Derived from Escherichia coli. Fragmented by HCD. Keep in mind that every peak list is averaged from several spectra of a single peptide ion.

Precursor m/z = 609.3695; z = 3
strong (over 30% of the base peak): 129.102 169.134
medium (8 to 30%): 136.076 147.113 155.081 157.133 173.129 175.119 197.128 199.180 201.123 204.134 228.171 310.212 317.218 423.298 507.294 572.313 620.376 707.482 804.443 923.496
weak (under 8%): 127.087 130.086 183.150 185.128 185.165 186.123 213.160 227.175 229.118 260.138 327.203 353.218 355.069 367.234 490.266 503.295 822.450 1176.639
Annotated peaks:
mz,ion
129.10,y1-H2O
310.21,internal PVL
923.50,y7
204.13,y2
707.48,b7
136.08,Imm-Y
147.11,y1
228.17,b2
423.30,internal PVLL
317.22,y3
186.12,y2-H2O
1176.64,y10
367.23,internal LGPV
822.45,y6
503.30,y4
130.09,y1-NH3
Top candidate: VKPVLLGPVTY(+43.01)LWLGK - 99%
Mods: carbamylation on Y11 | Elemental formula: C90H144N20O20 | Theoretical neutral mass: 1825.0866 Da